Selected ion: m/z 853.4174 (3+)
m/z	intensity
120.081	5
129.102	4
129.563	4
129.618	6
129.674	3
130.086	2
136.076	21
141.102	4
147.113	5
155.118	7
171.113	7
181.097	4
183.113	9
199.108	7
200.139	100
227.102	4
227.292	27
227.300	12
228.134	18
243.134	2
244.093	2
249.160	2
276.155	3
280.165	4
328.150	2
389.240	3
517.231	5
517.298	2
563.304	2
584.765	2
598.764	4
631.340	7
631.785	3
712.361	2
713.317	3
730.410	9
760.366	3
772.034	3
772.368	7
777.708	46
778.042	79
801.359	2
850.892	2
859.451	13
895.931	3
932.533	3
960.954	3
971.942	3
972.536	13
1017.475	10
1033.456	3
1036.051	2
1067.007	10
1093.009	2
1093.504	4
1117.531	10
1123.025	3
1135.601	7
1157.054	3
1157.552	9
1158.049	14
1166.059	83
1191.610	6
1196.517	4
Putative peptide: NIPTVNENLENYYLEVNQLEK with a sodium ion in place of a proton (+21.982 Da) (unlocalised)
Reliability: fairly high
From protein: Lumican (LUM, P51884) | Position in protein: 268-288 | Organism: Homo sapiens
Interpreted peaks:
| m/z | ion |
|---|---|
| 129.102 | y_1-H2O |
| 130.086 | y_1-NH3 |
| 136.076 | immonium Y |
| 147.113 | y_1 |
| 171.113 | internal PT-CO |
| 181.097 | internal PT-H2O |
| 199.108 | internal PT |
| 200.139 | a_2 |
| 228.134 | b_2 |
| 243.134 | internal LE |
| 244.093 | internal NE |
| 276.155 | y_2 |
| 389.240 | y_3 |
| 517.298 | y_4 |
| 631.340 | y_5 |
| 730.410 | y_6 |
| 777.708 | y_19+++ |
| 778.042 | y_19+++ M+1 |
| 859.451 | y_7 |
| 895.931 | y_14++ |
| 972.536 | y_8 |
| 1017.475 | y_16++ |
| 1067.007 | y_17++ |
| 1117.531 | y_18++ |
| 1135.601 | y_9 |
| 1157.054 | y_19-H2O++ |
| 1157.552 | y_19-NH3++ |
| 1158.049 | y_19-NH3++ M+1 |
| 1166.059 | y_19++ |

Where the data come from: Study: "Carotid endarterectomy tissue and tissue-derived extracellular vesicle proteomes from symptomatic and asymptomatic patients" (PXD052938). The sample was sourced from Homo sapiens. Protease: trypsin. Fragmentation was carried out by HCD, with Orbitrap Exploris 480 as the instrument.